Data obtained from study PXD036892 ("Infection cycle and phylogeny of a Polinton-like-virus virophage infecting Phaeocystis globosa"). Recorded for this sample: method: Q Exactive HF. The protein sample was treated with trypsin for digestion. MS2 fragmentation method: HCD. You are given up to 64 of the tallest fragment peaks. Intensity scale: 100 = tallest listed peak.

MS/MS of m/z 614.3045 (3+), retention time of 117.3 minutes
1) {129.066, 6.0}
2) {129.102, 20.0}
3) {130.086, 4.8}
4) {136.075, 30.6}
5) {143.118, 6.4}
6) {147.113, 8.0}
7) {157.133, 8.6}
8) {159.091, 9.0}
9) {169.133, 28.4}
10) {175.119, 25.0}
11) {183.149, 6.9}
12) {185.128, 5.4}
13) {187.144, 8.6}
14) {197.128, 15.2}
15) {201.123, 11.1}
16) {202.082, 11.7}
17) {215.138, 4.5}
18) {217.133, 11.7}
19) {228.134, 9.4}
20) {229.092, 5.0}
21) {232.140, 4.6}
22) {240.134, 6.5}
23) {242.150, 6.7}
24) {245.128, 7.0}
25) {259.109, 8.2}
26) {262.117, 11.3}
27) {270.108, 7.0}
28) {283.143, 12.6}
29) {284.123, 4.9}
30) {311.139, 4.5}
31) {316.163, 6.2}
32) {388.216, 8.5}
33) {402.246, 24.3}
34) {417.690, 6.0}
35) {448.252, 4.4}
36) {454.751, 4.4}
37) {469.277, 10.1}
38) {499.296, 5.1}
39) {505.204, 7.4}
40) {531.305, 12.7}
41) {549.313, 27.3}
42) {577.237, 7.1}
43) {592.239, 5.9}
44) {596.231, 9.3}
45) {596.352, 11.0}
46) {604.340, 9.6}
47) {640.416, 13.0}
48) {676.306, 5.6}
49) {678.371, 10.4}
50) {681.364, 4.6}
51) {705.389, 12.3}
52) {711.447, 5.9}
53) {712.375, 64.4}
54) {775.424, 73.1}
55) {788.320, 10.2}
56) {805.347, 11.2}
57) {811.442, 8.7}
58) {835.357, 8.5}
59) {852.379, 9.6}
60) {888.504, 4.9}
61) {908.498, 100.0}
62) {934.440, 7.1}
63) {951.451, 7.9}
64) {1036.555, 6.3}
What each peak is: 175.119 -> y1; 232.140 -> y2; 402.246 -> y4; 549.313 -> y5; 712.375 -> y6; 811.442 -> y7; 908.498 -> y8; 454.751 -> y8²⁺; 1036.555 -> y9; 505.204 -> b4; 592.239 -> b5; 805.347 -> b7; 259.109 -> b2-H2O; 788.320 -> b7-NH3; 169.133 -> internal PV-CO; 197.128 -> internal PV; 202.082 -> internal NS; 228.134 -> internal VQ; 229.092 -> internal NN; 262.117 -> internal FN; 283.143 -> internal YF-CO; 311.139 -> internal YF; 136.075 -> Imm-Y
Candidate sequences: {"[Acetyl]-SFNNSNVQPVYFGIGR": 0.99}
Modifications: acetylation on the N-terminus; Monoisotopic mass: 1839.8904 Da; Explained intensity: 52%; Bond coverage: 10 of 15; Precursor neutral mass: 1839.892 Da